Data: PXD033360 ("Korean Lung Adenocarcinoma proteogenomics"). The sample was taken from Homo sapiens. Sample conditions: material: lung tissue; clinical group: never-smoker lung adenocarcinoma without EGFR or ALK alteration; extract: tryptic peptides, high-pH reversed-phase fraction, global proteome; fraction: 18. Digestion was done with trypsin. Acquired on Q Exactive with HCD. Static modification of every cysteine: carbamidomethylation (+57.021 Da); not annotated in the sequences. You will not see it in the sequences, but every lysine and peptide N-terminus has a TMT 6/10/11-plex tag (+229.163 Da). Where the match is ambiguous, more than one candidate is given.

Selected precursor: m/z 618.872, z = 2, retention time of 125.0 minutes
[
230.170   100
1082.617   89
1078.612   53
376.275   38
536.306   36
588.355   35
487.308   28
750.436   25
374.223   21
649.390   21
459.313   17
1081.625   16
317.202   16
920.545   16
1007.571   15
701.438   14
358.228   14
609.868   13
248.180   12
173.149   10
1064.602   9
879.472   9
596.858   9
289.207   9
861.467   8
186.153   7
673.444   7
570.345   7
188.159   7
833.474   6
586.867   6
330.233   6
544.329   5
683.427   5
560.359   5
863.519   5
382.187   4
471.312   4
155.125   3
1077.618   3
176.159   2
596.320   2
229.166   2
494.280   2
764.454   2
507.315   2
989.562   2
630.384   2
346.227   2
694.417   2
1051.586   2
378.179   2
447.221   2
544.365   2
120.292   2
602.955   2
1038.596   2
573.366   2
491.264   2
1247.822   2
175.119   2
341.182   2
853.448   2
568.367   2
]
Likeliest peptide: SGLTLCK - 99%
Mods: only the fixed ones; Theoretical neutral mass: 1235.7313 Da; Bonds covered: 6 of 6; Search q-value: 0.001; Source protein: Cathepsin D (CTSD, P07339); Residues: 281-287; Neutral mass: 1235.729 Da; Order taken from the database: none
Fragment ions:
[
230.170   100 tag ion
1082.617   89 unassigned
1078.612   53 unassigned
376.275   38 y1
536.306   36 y2
588.355   35 b4
487.308   28 b3
750.436   25 y4
374.223   21 b2
649.390   21 y3
459.313   17 a3
1081.625   16 unassigned
317.202   16 b1
920.545   16 y6
1007.571   15 unassigned
701.438   14 b5
358.228   14 unassigned
609.868   13 precursor-H2O(2+)
248.180   12 unassigned
173.149   10 unassigned
1064.602   9 unassigned
879.472   9 unassigned
596.858   9 unassigned
289.207   9 a1
861.467   8 b6
186.153   7 unassigned
673.444   7 a5
570.345   7 b4-H2O
188.159   7 unassigned
833.474   6 a6
586.867   6 unassigned
330.233   6 unassigned
544.329   5 unassigned
683.427   5 b5-H2O
560.359   5 a4
863.519   5 y5
382.187   4 unassigned
471.312   4 unassigned
155.125   3 unassigned
1077.618   3 unassigned
176.159   2 unassigned
596.320   2 unassigned
229.166   2 unassigned
494.280   2 unassigned
764.454   2 unassigned
507.315   2 unassigned
989.562   2 unassigned
630.384   2 unassigned
346.227   2 a2
694.417   2 unassigned
1051.586   2 unassigned
378.179   2 unassigned
447.221   2 unassigned
544.365   2 unassigned
120.292   2 unassigned
602.955   2 unassigned
1038.596   2 unassigned
573.366   2 unassigned
491.264   2 unassigned
1247.822   2 unassigned
175.119   2 unassigned
341.182   2 unassigned
853.448   2 unassigned
568.367   2 unassigned
]